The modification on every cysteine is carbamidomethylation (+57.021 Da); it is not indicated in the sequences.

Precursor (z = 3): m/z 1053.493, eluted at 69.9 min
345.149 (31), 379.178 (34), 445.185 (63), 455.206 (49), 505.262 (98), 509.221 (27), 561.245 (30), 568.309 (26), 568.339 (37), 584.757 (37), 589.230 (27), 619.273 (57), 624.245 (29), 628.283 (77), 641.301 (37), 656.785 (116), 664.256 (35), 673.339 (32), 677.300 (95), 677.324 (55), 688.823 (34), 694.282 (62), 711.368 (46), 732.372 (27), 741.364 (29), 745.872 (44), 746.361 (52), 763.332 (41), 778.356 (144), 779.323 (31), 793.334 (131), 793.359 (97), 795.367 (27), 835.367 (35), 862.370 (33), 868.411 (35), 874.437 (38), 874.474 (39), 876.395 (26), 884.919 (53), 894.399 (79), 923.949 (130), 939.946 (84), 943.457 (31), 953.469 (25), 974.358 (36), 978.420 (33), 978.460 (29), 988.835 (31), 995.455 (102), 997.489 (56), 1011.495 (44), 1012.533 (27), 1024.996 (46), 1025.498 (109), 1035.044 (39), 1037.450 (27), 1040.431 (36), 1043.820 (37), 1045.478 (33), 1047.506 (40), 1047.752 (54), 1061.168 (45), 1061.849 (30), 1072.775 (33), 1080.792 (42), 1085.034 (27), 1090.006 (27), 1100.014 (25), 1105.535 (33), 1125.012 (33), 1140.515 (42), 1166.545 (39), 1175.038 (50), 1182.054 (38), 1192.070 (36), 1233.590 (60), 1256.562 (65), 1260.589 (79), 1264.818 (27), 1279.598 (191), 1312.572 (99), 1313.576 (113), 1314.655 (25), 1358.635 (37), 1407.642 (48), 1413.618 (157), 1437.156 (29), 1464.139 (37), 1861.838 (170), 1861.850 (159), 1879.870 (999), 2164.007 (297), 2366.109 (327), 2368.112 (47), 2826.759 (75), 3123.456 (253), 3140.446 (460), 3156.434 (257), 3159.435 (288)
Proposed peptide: WAADSYVTTNGLPIQQTGN(deam)SQFTGDDTAAK
Certainty: 85%
Modifications: deamidation on N19; Molecular formula: C136H204N36O51; Monoisotopic mass: 3157.4476 Da; Cleavages seen: 14 of 29; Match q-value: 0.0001; Protein match: Starch-binding associating with outer membrane (SAMN05444388_102377, A0A1M5J402); Protein positions: 309-338; Residues the ladder does not order: W1-Y6, G11-L12, P13-I14, S20-F22, G24-D25, D26-K30
Fragment assignments:
m/z 1879.870: y18
m/z 2366.109: y23
m/z 2164.007: y21
m/z 1279.598: b12
m/z 1861.850: y18-H2O
m/z 1413.618: y14
m/z 778.356: y8
m/z 656.785: y13^2
m/z 1313.576: y13 iso1
m/z 1025.498: y20^2
m/z 995.455: b9
m/z 1312.572: y13
m/z 505.262: y5
m/z 793.359: b7
m/z 677.300: y7
m/z 894.399: b8
m/z 628.283: y12^2
m/z 694.282: b6
m/z 619.273: y12-H2O^2
m/z 1175.038: y23-NH3^2
m/z 1140.515: y11
m/z 1358.635: b13-H2O
m/z 835.367: y16^2
m/z 568.309: internal PIQQT
m/z 876.395: b8-H2O

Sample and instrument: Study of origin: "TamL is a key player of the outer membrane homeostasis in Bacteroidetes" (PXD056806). This sample is of Flavobacterium johnsoniae origin. Conditions of this sample: medium: CYE medium. Cleavage enzyme: trypsin. Measurements were performed with timsTOF Pro as the instrument.